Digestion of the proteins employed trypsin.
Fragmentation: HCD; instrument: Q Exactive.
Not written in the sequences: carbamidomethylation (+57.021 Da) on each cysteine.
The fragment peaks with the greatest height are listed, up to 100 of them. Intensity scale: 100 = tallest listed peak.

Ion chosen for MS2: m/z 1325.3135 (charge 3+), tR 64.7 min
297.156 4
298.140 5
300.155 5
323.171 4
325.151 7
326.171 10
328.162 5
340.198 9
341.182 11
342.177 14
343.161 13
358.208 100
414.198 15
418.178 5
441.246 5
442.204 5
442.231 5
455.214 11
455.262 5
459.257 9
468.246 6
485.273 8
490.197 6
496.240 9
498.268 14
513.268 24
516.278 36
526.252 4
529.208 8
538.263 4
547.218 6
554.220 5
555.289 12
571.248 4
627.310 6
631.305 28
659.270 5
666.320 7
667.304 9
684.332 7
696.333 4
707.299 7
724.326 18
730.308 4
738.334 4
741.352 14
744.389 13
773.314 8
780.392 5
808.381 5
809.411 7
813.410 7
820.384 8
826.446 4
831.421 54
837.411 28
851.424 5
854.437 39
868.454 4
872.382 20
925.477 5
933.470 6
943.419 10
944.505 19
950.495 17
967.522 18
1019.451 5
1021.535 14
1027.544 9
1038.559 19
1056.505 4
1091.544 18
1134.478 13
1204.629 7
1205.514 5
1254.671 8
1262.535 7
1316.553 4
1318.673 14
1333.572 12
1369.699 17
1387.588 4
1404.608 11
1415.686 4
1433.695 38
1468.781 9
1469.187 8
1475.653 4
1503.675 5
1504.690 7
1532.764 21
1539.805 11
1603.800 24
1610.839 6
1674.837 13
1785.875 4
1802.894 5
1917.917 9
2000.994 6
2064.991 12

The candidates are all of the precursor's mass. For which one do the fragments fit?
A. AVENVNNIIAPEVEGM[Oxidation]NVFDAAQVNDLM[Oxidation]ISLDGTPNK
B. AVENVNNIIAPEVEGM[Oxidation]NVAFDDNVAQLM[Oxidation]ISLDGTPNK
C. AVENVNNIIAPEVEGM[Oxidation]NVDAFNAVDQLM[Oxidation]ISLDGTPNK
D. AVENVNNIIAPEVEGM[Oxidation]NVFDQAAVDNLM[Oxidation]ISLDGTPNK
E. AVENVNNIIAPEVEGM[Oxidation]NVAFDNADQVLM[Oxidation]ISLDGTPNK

AVENVNNIIAPEVEGM[Oxidation]NVFDQAAVDNLM[Oxidation]ISLDGTPNK, candidate D. b and y ions matched in the spectrum: 22 for A, 18 for B, 19 for C, 25 for D and 19 for E.

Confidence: very strong
Assigned peaks: y3 358.208 | y4 459.257 | y5 516.278 | y6 631.305 | y7 744.389 | y8 831.421 | y9 944.505 | y10 1091.544 | y11 1204.629 | y12 1318.673 | y13 1433.695 | y14 1532.764 | y15 1603.800 | y16 1674.837 | y17 1802.894 | y18 1917.917 | y19 2064.991 | b3 300.155 | b4 414.198 | b5 513.268 | b6 627.310 | b7 741.352 | b8 854.437 | b9 967.522 | b10 1038.559 | y3-H2O 340.198 | y3-NH3 341.182 | y4-H2O 441.246 | y4-NH3 442.231 | y5-H2O 498.268 | y8-H2O 813.410 | y10-CH4SO 1027.544 | y12-CH4SO 1254.671 | y13-CH4SO 1369.699 | y13-H2O 1415.686 | y15-CH4SO 1539.805 | y16-CH4SO 1610.839 | y17-NH3 1785.875 | y19-CH4SO 2000.994 | b5-NH3 496.240 | b7-NH3 724.326 | b8-NH3 837.411 | b9-NH3 950.495 | b10-NH3 1021.535 | a5 485.273 | a8 826.446 | int(APE) 298.140 | int(VEN-H2O) 325.151 | int(PEV) 326.171 | int(NVN) 328.162 | int(NNI) 342.177 | int(VEN) 343.161 | int(GM[Oxidation]NV) 418.178 | int(NVNN) 442.204 | int(PEVE) 455.214 | int(NNII) 455.262 | int(DNLM[Oxidation]) 490.197 | int(PEVEGM[Oxidation]) 659.270